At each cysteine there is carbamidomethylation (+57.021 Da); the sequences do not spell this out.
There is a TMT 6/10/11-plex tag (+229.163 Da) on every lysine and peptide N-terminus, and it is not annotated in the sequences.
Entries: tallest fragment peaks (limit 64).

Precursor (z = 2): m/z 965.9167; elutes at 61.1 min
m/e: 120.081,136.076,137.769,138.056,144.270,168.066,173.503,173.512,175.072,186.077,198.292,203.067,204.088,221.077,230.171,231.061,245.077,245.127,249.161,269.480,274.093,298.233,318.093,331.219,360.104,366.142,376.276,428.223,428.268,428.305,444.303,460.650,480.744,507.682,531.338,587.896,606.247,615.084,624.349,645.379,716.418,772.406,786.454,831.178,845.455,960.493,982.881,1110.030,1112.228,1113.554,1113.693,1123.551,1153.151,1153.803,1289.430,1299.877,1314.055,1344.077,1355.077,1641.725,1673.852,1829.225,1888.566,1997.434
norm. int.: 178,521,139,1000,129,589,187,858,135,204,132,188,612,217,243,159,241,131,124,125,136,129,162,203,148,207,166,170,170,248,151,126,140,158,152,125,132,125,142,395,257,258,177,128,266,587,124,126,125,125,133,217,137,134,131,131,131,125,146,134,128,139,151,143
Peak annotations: 221.077 (y2); 331.219 (b1); 444.303 (b2); 531.338 (b3); 645.379 (b4); 716.418 (b5); 845.455 (b6); 960.493 (b7); 1123.551 (b8); 203.067 (y2-H2O); 318.093 (y3-H2O); 360.104 (int DDE); 136.076 (immonium Y); 230.171 (tag ion)
Candidates, best first:
  TLSNAEDYLDDEDSD - 0.99
Theoretical neutral mass: 1929.8166 Da | Matched intensity: 27% | Source protein: Osteoclast-stimulating factor 1 (OSTF1, Q92882) | Position in protein: 200-214 | Taxon: Homo sapiens | Observed mass: 1929.819 Da

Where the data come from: The biological source of the sample is Homo sapiens. Sample details: material: pituitary tumour tissue; clinical group: non-functioning pituitary tumour; extract: TiO2 phosphopeptide enrichment; tmt channels: non-invasive/non-recurrent (126), invasive (127, 129), recurrent (130); fraction: bRPLC fraction 5. Protease: trypsin. Tandem mass spectra were obtained on LTQ Orbitrap by means of HCD fragmentation.